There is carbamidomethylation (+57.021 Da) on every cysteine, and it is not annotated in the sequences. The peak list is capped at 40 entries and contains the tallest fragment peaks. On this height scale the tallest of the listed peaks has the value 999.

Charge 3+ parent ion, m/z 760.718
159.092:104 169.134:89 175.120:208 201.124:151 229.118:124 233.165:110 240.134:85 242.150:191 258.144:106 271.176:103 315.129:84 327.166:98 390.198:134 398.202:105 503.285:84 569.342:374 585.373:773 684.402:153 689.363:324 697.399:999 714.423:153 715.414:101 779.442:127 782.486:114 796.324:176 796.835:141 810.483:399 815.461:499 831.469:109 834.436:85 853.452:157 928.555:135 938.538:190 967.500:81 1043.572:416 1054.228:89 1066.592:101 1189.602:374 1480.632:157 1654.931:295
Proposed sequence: YDPSLTFAENVDLTEPILSR
Probability correct: 0.90
Alternative assignments: none in contention
PTMs: none; Formula: C102H158N24O35; Backbone bonds with an ion: 6 of 19; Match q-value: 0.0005; From protein: DNA replication licensing factor MCM2 (NEMVEDRAFT_v1g191344, A7SMI2); Neutral mass: 2279.132 Da; Order not fixed by the main ion series: Y1-V11, P16-S19
Peak assignments: 697.399 = y6-NH3, 585.373 = y5, 815.461 = y7, 1043.572 = y9, 175.120 = y1, 714.423 = y6, 928.555 = y8, 315.129 = internal AEN

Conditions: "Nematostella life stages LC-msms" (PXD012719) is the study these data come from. The sample was obtained from Nematostella vectensis. Protease: trypsin. Acquisition instrument: Q Exactive. These are deconvoluted peaks, so an ion of higher charge, the precursor included, can appear at its 1+ m/z.